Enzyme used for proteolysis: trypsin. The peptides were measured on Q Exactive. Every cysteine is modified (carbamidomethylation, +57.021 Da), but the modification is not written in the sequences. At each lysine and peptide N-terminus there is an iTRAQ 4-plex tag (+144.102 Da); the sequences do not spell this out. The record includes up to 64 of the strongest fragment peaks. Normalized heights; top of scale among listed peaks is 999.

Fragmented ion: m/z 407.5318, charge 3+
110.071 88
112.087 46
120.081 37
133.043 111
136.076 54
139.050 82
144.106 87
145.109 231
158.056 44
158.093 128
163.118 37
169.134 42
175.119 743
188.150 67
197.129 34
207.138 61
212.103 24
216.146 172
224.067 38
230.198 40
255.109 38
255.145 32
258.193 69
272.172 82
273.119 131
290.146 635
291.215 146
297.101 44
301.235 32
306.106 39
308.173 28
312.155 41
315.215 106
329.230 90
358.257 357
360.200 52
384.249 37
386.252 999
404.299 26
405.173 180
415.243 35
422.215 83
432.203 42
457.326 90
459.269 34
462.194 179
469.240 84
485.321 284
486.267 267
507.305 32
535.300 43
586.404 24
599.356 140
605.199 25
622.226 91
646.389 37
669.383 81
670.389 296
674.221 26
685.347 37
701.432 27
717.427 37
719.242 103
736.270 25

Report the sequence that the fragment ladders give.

With m/z 407.5318 and charge 3+, the precursor has a neutral mass of 1219.574 Da.

Starting from water plus a proton (19.018), the y series reads from the C-terminus:
y1 175.119: +156.101 = R
y2 290.146: +115.027 = D
y3 405.173: +115.027 = D
y4 462.194: +57.021 = G
y5 622.226: +160.032 = C(+57.02)
y6 736.270: +114.044 = N
Step from the final y ion to the whole peptide (MH+): 484.31 = residues left unassigned

Series: b; read from: N-terminus; start: a proton (1.007):
b1 258.193: +257.186 = L/I with the terminal +144.10
b2 315.215: +57.022 = G
b3 386.252: +71.037 = A
b4 485.321: +99.069 = V

IGAVNCGDDR matches; calculated mass 1219.574 Da. Telling L from I takes more than these masses.

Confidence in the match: secure, 99%
Fragment annotation: 386.252 is b3, 175.119 is y1, 290.146 is y2, 358.257 is a3, 485.321 is b4, 145.109 is whole tag, 405.173 is y3, 462.194 is y4, 273.119 is y2-NH3, 158.093 is y1-NH3, 133.043 is Imm-C(cam), 315.215 is b2, 719.242 is y6-NH3, 622.226 is y5, 457.326 is a4, 258.193 is b1, 112.087 is Imm-R-NH3, 230.198 is a1, 736.270 is y6, 605.199 is y5-NH3